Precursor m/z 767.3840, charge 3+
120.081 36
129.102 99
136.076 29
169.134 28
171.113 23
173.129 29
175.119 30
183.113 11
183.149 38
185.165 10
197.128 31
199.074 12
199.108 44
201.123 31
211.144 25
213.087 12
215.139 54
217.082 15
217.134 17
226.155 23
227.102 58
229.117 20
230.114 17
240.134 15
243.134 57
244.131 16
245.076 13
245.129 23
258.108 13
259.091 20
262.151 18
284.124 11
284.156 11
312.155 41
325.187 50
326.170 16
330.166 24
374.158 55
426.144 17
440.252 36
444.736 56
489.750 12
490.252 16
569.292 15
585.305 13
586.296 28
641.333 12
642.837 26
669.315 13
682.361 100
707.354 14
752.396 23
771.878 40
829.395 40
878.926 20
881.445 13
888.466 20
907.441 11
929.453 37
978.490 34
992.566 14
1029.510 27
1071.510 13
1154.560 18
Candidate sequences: {"IESITVDEELPADGRGLGSGER": 0.99}
PTMs: none; Monoisotopic mass: 2299.1292 Da; Bonds covered: 11 of 21; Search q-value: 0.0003
Ion assignments: {"y1 +R": 175.12, "y9": 888.47, "y9^2+": 444.74, "y12^2+ +PAD": 586.30, "y13^2+ +L": 642.84, "y14^2+ +E": 707.35, "y15^2+ +E": 771.88, "y16^2+ +D": 829.40, "y17^2+ +V": 878.93, "y18^2+ +T": 929.45, "y20^2+ +SI": 1029.51, "b2 +IE": 243.13, "b3 +S": 330.17, "y12-17": 1154.56, "b3-18": 312.16, "a2": 215.14, "internal PAD": 284.12}

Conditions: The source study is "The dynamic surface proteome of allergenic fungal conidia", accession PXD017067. Digestion: trypsin. The mass spectrometer used for acquisition was Q Exactive.